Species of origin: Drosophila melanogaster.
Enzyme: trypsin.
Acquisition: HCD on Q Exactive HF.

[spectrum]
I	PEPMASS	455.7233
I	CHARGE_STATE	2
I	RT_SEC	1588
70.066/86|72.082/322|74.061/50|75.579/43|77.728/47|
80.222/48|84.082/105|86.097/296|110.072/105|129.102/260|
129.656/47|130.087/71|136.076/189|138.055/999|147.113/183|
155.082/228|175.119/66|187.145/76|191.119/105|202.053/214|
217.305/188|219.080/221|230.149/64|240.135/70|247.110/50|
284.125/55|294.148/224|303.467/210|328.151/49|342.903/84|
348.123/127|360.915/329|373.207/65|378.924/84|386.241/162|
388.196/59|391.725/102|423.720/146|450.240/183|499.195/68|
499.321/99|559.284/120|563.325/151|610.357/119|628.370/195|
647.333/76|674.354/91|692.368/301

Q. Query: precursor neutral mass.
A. 909.432 Da, which is the difference m/z − 1.00728 multiplied by 2.

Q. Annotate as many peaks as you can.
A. y(1) +K = 147.113; y(2) +M[+15.9949] = 294.148; y(4) +GV = 450.240; y(5) +L = 563.325; y(6) +E = 692.368; b(2) +AM[+15.9949] = 219.080; b(3) +E = 348.123; y(1)-H2O = 129.102; y(1)-NH3 = 130.087; y(2)-CH4SO = 230.149; y(4)-CH4SO = 386.241; y(5)-CH4SO = 499.321; y(6)-CH4SO = 628.370; y(6)-H2O = 674.354; b(2)-CH4SO = 155.082; b(3)-CH4SO = 284.125; V immonium = 72.082; K-NH3 immonium = 84.082; L/I immonium = 86.097

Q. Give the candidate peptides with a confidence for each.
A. AM[+15.9949]ELGVM[+15.9949]K
ID confidence: 99%

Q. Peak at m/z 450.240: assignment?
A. The ion y(4) accounts for m/z 450.240: the last 4 residues (GVMK), charge 1+.

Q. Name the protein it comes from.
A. GTPase-GDP dissociation stimulator vimar (vimar, A1Z6S7), residues 176 to 183.

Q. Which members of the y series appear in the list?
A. y1, y2, y4, y5 and y6.